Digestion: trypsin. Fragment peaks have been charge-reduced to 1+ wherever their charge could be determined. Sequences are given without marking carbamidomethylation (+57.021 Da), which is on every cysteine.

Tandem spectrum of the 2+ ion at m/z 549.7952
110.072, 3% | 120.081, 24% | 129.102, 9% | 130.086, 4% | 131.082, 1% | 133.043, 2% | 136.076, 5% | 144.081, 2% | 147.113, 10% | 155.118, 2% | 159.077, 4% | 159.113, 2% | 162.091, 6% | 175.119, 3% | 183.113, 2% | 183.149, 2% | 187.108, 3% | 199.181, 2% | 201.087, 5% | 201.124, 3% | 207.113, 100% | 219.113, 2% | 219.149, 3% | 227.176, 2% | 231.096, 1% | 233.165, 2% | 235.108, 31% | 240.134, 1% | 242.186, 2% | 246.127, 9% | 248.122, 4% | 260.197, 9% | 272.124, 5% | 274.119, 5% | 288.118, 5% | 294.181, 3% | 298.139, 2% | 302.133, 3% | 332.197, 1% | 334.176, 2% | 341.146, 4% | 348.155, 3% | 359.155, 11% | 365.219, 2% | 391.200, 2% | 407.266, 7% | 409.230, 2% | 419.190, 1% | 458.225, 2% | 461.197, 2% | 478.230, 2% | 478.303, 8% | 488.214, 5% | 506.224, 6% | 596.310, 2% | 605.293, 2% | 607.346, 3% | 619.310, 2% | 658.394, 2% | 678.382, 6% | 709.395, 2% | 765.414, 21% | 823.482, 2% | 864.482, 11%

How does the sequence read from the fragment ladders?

For the precursor at m/z 549.7952 in charge state 2+, the neutral mass is 1097.576 Da.

y-ion series, C-terminus onward, starting at 19.018 (water plus a proton):
y1 147.113: +128.095 = K
y2 260.197: +113.084 = L/I
y3 407.266: +147.069 = F
y4 478.303: +71.037 = A
y5 607.346: +129.043 = E
y6 678.382: +71.036 = A
y7 765.414: +87.032 = S
y8 864.482: +99.068 = V
Step from the last y ion to MH+: 234.10 = a gap that fits A + Y, or F + S, or H + P (order open)

b-ion ladder, read starting at the N-terminus, from a single proton (1.007):
b2 235.108: +234.101 = a gap that fits A + Y, or F + S, or H + P (order open)
b3 334.176: +99.068 = V

These singly charged ions give only part of the sequence: <234.101>VSAEAFLK. L is written for L/I.

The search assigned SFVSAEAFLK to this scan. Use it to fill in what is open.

234.101: SF, 234.100 by calculation
Total: 1097.576 Da calculated, 1097.576 Da from the precursor.

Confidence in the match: 99%
Explained peaks: 120.081: imm(F) | 129.102: y1-H2O | 130.086: y1-NH3 | 131.082: int. SA-CO | 147.113: y1 | 159.077: int. SA | 159.113: int. VS-CO | 187.108: int. VS | 201.087: int. AE | 207.113: a2 | 219.113: int. AF | 235.108: b2 | 242.186: y2-H2O | 260.197: y2 | 272.124: int. AEA | 288.118: int. SAE | 332.197: int. AFL | 334.176: b3 | 348.155: int. EAF | 359.155: int. SAEA | 407.266: y3 | 419.190: int. AEAF | 478.303: y4 | 607.346: y5 | 678.382: y6 | 765.414: y7 | 864.482: y8